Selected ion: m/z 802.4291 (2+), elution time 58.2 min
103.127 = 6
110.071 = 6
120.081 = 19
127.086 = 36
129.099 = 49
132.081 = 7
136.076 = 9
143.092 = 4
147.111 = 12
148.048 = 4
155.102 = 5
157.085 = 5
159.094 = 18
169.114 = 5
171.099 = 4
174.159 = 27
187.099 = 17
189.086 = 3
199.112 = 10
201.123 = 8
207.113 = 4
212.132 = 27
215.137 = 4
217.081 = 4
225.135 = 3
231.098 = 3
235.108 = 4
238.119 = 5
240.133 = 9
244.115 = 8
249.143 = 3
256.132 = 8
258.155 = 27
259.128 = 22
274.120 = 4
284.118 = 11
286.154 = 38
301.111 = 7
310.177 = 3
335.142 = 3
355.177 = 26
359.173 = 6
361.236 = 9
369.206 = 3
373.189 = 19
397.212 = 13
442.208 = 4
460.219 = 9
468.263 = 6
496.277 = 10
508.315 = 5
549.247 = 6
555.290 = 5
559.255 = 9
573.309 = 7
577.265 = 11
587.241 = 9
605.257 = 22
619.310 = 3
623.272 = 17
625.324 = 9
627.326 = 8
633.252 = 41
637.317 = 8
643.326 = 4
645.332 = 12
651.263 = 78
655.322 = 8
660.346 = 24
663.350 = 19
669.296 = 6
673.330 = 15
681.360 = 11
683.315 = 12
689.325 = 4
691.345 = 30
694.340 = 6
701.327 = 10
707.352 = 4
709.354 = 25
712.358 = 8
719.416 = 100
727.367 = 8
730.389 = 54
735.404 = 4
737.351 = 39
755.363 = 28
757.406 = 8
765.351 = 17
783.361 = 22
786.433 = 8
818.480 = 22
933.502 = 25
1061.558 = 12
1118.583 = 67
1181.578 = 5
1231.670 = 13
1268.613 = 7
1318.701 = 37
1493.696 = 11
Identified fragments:
- 147.11: y1
- 508.32: y4
- 719.42: y6
- 818.48: y7
- 933.50: y8
- 1061.56: y9
- 1118.58: y10
- 1231.67: y11
- 1318.70: y12
- 286.15: b2
- 373.19: b3
- 355.18: b3-H2O
- 468.26: b4-H2O
- 359.17: internal-PNF
- 460.22: internal-PNFT
- 120.08: immonium F
- 159.09: immonium W
Proposed sequence: VWSIGQDVPNFTLK [0.99]
Modifications: none
Chemical formula: C75H114N18O21
Error: +1.9 ppm
Matched intensity: 29%
Bond coverage: 9 of 13

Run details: The enzyme used for digestion was trypsin.